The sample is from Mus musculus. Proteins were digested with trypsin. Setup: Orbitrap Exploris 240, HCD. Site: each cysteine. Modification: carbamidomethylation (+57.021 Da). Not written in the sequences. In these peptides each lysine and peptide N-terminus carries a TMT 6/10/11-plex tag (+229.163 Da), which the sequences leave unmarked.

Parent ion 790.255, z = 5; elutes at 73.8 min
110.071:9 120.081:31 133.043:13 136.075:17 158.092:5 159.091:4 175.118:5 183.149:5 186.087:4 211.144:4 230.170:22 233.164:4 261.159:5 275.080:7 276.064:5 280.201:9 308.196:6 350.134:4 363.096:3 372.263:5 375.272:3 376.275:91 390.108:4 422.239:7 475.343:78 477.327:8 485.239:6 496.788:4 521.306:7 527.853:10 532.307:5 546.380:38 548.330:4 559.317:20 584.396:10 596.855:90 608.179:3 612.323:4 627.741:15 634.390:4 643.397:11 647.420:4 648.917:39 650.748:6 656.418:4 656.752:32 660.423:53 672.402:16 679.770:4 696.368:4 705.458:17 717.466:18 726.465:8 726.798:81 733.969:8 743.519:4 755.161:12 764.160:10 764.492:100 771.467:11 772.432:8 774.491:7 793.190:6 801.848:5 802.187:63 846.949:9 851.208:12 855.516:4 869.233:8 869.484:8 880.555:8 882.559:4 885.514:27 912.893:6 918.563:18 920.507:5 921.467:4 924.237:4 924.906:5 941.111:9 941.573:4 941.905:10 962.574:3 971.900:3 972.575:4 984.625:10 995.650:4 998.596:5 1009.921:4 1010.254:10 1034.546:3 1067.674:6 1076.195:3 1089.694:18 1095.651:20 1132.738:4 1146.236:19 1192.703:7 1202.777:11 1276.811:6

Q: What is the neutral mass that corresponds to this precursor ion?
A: 3946.239 Da, obtained as 5 × (m/z − 1.00728).

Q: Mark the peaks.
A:
376.275  y1
475.343  y2
546.380  y3
660.423  y4
920.507  y6
1034.546  y7
743.519  b3
372.263  b3++
477.327  b5++
527.853  b6++
584.396  b7++
648.917  b8++
705.458  b9++
733.969  b10++
941.111  b12++
627.741  b12+++
984.625  b13++
656.752  b13+++
1089.694  b15++
726.798  b15+++
1146.236  b16++
764.492  b16+++
1202.777  b17++
802.187  b17+++
851.208  b18+++
918.563  b20+++
971.900  b21+++
1009.921  b22+++
643.397  y4-NH3
772.432  y5-NH3
158.092  int(NA-CO)
183.149  int(PI-CO)
186.087  int(NA)
211.144  int(PI)
233.164  int(IF-CO)
261.159  int(IF)
275.080  int(CN)
276.064  int(DC)
350.134  int(FSD)
363.096  int(SDC)
390.108  int(DCN)
120.081  F immonium
133.043  C(cam) immonium
230.170  whole tag
1010.254  b22+++ M+1

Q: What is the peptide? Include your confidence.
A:
1. GVKPITLELGGKSPLIIFSDCNMENAVK	99%

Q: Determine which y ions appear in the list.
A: y1, y2, y3, y4, y6 and y7.

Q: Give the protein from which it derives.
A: 4-trimethylaminobutyraldehyde dehydrogenase (Aldh9a1, Q9JLJ2), residues 247 to 274.